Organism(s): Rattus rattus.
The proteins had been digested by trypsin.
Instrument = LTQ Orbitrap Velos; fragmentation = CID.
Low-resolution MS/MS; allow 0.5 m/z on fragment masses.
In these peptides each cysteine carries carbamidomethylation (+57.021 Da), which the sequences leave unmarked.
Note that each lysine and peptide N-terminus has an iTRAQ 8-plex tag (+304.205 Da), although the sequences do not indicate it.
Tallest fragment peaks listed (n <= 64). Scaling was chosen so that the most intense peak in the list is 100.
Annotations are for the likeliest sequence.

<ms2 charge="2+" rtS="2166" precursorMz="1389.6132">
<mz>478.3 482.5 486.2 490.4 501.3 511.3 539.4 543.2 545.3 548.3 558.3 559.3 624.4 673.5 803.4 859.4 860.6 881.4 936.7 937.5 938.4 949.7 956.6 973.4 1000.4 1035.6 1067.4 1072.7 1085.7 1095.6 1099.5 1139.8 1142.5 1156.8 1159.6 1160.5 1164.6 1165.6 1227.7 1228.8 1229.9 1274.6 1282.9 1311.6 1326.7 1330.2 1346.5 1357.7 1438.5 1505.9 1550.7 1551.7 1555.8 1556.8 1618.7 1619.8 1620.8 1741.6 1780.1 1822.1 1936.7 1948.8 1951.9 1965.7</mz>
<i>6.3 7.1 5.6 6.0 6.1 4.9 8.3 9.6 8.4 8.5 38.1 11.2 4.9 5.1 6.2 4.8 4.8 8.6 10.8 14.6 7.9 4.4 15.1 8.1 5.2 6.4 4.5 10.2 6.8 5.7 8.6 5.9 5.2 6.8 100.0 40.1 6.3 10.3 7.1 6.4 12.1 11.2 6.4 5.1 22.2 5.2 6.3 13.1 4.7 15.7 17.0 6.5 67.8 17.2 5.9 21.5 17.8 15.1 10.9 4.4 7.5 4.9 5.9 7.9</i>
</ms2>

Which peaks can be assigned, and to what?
{"501.3": "y5", "558.3": "y6 +G", "673.5": "y7 +D", "859.4": "y9 +GE", "973.4": "y10 +N", "1159.6": "y12 +GE", "1274.6": "y13 +D", "1550.7": "y15 +FE", "539.4": "b2 +AY", "1000.4": "b6", "1099.5": "b7 +V", "1619.8": "b11", "956.6": "y10-NH3", "1142.5": "y12-NH3", "1357.7": "b9-H2O", "511.3": "a2", "559.3": "y6 isotope", "1160.5": "y12 isotope", "1551.7": "y15 isotope", "1620.8": "b11 isotope"}

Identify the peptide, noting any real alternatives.
AYM[Oxidation]QGEVEFEDGENGEDGAASPR
Certainty: 0.99